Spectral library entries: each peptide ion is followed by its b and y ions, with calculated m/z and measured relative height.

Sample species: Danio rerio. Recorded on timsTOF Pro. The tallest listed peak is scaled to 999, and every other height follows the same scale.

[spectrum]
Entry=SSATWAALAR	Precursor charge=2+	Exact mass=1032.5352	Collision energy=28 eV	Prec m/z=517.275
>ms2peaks
246.11;93 "b3"
246.16;102 "y2"
347.16;20 "b4"
359.24;102 "y3"
430.28;999 "y4"
501.31;548 "y5"
533.24;95 "b5"
604.27;57 "b6"
687.39;554 "y6"
788.44;136 "y7"
859.48;134 "y8"
946.51;18 "y9"

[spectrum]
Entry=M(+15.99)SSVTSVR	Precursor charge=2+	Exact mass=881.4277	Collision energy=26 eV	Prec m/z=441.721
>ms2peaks
274.19;62 "y2"
322.11;82 "b3"
361.22;486 "y3"
462.27;664 "y4"
561.34;999 "y5"
609.25;96 "b6"
648.37;841 "y6"
735.40;253 "y7"

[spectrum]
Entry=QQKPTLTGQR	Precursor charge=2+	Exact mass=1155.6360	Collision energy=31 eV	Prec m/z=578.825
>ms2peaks
257.12;267 "b2"
303.18;172 "y2"
360.20;95 "y3"
385.22;59 "b3"
461.25;235 "y4"
482.27;185 "b4"
574.33;303 "y5"
675.38;325 "y6"
772.43;999 "y7"
900.53;271 "y8"
982.53;185 "b9"
1028.58;41 "y9"

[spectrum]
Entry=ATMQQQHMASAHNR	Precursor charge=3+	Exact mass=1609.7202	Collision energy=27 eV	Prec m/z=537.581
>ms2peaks
249.13;462 "y4^2"
289.16;210 "y2"
304.13;210 "b3"
328.17;151 "y6^2"
393.69;579 "y7^2"
413.19;445 "b7^2"
426.22;428 "y3"
432.19;176 "b4"
462.22;294 "y8^2"
497.26;168 "y4"
514.23;369 "b9^2"
526.25;529 "y9^2"
560.25;84 "b5"
584.29;470 "y5"
590.28;227 "y10^2"
654.30;437 "y11^2"
655.33;999 "y6"
688.31;151 "b6"
719.82;445 "y12^2"
770.35;411 "y13^2"
786.37;747 "y7"
923.43;193 "y8"
1051.48;151 "y9"
1114.48;185 "b10"
1179.54;84 "y10"

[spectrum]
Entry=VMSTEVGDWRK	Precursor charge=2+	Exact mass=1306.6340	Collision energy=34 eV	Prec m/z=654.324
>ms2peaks
231.12;193 "b2"
303.21;370 "y2"
318.15;119 "b3"
489.29;999 "y3"
548.24;267 "b5"
604.32;86 "y4"
647.31;251 "b6"
661.34;358 "y5"
760.41;280 "y6"
889.45;267 "y7"
990.50;160 "y8"
1077.53;86 "y9"

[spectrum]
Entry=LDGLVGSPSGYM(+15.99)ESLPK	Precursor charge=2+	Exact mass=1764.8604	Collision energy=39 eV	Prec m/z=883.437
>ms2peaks
229.12;367 "b2"
244.17;179 "y2"
286.14;734 "b3"
399.22;999 "b4"
444.28;341 "y4"
498.29;683 "b5"
555.31;188 "b6"
573.32;77 "y5"
642.35;521 "b7"
720.36;256 "y6"
826.43;171 "b9"
883.42;444 "y7"
883.45;316 "b10"
940.44;196 "y8"
1027.48;120 "y9"
1124.53;77 "y10"
1211.56;102 "y11"
1268.58;265 "y12"
1367.65;256 "y13"

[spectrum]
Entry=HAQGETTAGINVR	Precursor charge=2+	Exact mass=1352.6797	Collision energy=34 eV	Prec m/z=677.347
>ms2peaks
209.10;770 "b2"
388.23;999 "y3"
523.23;874 "b5"
624.27;770 "b6"
629.37;520 "y6"
725.32;645 "b7"
730.42;937 "y7"
796.36;541 "b8"
831.47;187 "y8"
853.38;978 "b9"
966.46;208 "b10"
1017.53;520 "y10"
1145.59;229 "y11"
1216.63;583 "y12"

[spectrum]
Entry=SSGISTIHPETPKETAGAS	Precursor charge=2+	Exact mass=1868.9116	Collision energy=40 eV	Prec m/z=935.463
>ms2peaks
345.18;777 "b4"
406.19;428 "y5"
533.26;174 "b6"
535.24;777 "y6"
646.34;809 "b7"
760.38;999 "y8"
783.40;555 "b8"
861.43;380 "y9"
880.45;412 "b9"
990.47;349 "y10"
1009.49;301 "b10"
1087.53;159 "y11"
1110.54;619 "b11"
1224.59;698 "y12"